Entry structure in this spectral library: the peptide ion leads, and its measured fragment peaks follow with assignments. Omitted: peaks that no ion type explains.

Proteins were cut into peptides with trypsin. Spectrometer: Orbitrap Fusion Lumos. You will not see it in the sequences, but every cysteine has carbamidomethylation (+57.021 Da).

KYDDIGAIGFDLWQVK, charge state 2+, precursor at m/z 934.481
159.091;100 imm W
171.113;34 int(IG)
200.139;24 int(QV-CO)
201.123;28 int(DI-CO)
228.134;52 int(QV)
229.117;18 int(DI)
242.151;26 int(IGA)
246.181;24 y2
315.145;28 int(WQ)
320.121;26 int(GFD)
356.231;26 y3-H2O
357.215;23 y3-NH3
374.235;24 y3
389.184;16 b3-H2O
394.124;23 int(YDD)
401.164;16 int(DDIG)
407.194;43 b3
522.219;27 b4
560.318;36 y4
607.307;27 a5
635.305;28 b5
673.404;25 y5
692.327;21 b6
763.358;46 b7
848.452;17 a8
876.443;39 b8
992.518;59 y8
1105.604;33 y9
1195.561;47 b11
1233.664;56 y11
1308.649;54 b12
1494.719;23 b13
1739.864;21 y15
Est. probability: 0.99

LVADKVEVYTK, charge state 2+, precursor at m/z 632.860
129.102;100 y1-H2O
130.086;24 y1-NH3
136.075;64 imm Y
147.112;54 y1
171.113;10 int(VA)
185.164;99 a2
213.159;40 b2
244.129;12 int(DK)
248.160;27 y2
411.223;16 y3
510.292;12 y4
526.786;37 y9²⁺
576.318;29 y10²⁺
639.332;20 y5
738.403;31 y6
866.494;17 y7
1052.563;71 y9
Est. probability: 0.99

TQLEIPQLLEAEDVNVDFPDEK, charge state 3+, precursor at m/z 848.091
199.181;12 int(LL-CO)
201.087;12 int(EA)
212.103;10 b2-H2O
213.087;18 b2-NH3
214.118;12 int(VN)
215.139;18 int(LE-CO)
226.118;38 int(PQ)
227.175;11 int(LL)
230.114;52 b2
242.151;13 int(QL)
243.134;24 int(LE)
258.145;25 y2-H2O
276.155;29 y2
329.146;13 int(DVN)
339.203;43 int(IPQ)
342.132;20 int(PDE)
343.198;19 b3
356.220;15 int(LEI)
452.285;17 int(IPQL)
470.226;12 y4-H2O
472.241;37 b4
488.235;100 y4
581.327;21 int(PQLLE)
585.324;43 b5
617.293;13 y5-H2O
635.304;49 y5
750.331;35 y6
792.418;10 b7-H2O
810.434;32 b7
923.517;20 b8
963.442;30 y8
1062.510;12 y9
1177.540;15 y10
1306.585;11 y11
1377.628;17 y12
1506.659;10 y13
Est. probability: 0.99

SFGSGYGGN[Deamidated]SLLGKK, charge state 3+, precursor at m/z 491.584
129.102;18 y1-H2O
130.086;5 y1-NH3
136.076;62 imm Y
143.118;5 int(LG-CO)
147.113;13 y1
171.113;7 int(LG)
173.128;9 int(SL-CO)
186.124;6 int(GK)
193.097;14 int(GY-CO)
201.124;6 int(SL)
207.113;100 a2
221.092;3 int(GY)
235.108;12 b2
275.208;3 y2
292.130;3 b3
332.230;14 y3
437.753;6 y9²⁺
445.314;12 y4
519.285;9 y10²⁺
547.797;9 y11²⁺
558.397;4 y5
591.313;7 y12²⁺
610.818;5 y13-H2O²⁺
619.824;14 y13²⁺
645.431;10 y6
760.457;5 y7
817.478;14 y8
856.485;3 y9-H2O
874.500;58 y9
1037.560;6 y10
1094.579;6 y11
Est. probability: 0.99